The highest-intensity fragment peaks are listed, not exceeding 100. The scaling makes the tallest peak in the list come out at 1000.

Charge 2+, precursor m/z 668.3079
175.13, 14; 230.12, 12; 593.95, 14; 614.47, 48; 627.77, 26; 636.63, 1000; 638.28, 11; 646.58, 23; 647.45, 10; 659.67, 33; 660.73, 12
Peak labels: -
Call: no reliable match

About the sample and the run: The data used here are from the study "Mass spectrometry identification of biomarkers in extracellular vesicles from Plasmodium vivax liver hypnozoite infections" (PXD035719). Sample details: material: plasma extracellular vesicles. The protease here was trypsin. MS instrument: Orbitrap Fusion Lumos | fragmentation: HCD. MS2 resolution: low (0.5 m/z tolerance).